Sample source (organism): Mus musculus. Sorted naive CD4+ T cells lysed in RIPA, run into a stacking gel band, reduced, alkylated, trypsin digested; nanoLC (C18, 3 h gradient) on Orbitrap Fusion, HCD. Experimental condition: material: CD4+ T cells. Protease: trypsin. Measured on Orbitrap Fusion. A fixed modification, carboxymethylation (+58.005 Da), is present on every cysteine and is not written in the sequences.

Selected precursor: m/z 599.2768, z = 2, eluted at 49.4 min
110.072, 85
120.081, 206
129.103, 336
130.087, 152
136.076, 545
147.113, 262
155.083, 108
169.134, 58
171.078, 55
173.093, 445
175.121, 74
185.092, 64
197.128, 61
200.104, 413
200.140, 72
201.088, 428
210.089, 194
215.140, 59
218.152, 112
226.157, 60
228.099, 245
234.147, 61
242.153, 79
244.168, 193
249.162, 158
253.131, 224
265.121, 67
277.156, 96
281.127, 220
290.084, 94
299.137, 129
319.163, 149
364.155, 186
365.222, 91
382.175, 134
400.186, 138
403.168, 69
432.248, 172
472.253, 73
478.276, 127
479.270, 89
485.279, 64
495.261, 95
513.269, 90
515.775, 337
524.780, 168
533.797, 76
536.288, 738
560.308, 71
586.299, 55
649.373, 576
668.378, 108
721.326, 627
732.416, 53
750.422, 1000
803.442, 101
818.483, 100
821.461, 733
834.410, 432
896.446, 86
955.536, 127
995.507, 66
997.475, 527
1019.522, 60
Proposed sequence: AEYLCQIGDK 99%
Cleavages seen: 7 of 9 | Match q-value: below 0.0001 | Species: Mus musculus | Neutral mass: 1196.539 Da
Assignments:
721.326  y6
136.076  imm Y
997.475  y8
173.093  a2
834.410  y7
201.088  b2
129.103  y1-18
147.113  y1
364.155  b3
432.248  y4
130.087  y1-17
319.163  y3
560.308  y5
403.168  internal-LCQ